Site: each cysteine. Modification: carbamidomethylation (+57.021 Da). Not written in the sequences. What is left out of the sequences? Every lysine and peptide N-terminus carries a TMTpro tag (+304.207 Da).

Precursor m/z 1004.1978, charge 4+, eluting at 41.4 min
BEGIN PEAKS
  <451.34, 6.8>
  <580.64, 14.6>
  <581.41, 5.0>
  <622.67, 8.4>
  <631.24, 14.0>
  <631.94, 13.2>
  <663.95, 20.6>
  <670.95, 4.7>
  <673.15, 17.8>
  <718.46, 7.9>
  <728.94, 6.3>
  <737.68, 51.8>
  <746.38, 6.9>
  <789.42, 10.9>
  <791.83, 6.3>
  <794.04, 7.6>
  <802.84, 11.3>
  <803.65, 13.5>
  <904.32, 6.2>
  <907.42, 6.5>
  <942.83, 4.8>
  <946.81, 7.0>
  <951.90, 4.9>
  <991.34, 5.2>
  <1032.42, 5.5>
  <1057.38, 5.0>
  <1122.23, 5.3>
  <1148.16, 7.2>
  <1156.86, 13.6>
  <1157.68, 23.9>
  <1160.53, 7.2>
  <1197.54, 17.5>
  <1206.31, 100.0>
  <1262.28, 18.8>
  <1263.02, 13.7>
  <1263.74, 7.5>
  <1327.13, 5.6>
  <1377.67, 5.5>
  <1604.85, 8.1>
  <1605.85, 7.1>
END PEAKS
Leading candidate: QADVADQQTTELPAENGETENQS[+79.9663]PAS[+79.9663]EEEK [more likely than not] or QADVADQQTTELPAENGET[+79.9663]ENQS[+79.9663]PASEEEK [less likely]
Same sequence; the site is what is uncertain.
Species: Mus musculus
Measured neutral mass: 4012.762 Da
Annotation (best match):
b11-H2O 2+ 737.68
y19 2+ 1262.28
y2 580.64
y17 2+ or y18-H3PO4 2+ 1156.86
b5 789.42
b12 1604.85
b4 718.46
b8 1160.53
y17-H2O 2+ 1148.16
b12 13C 1605.85
y1 451.34
y5-H3PO4 907.42
y10 2+ 791.83
b6 904.32
b7 1032.42
y15 2+ 1057.38
y8 2+ 670.95

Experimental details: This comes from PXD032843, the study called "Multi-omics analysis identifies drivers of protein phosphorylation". Sample from Mus musculus. The study asks which genetic factors drive protein phosphorylation across genetically diverse mice. Heart, kidney and liver from one male and one female mouse of each of 58 Collaborative Cross strains were profiled for proteins, phosphopeptides and transcripts. Phosphorylation QTL were mapped and mediation analysis identified kinases and other regulators. Each run is a TMT multiplex of many mice. The sample: strain: Collaborative Cross strains (mixed in multiplex); material: kidney; treatment: fasted 6 hours; extract: Fe-NTA phosphopeptide enrichment; multiplexed samples: male and female mice of 58 Collaborative Cross strains plus pooled reference. The digesting enzyme was trypsin. For these spectra the fragmentation method was CID. Fragment masses are of low resolution, good to about 0.5 m/z.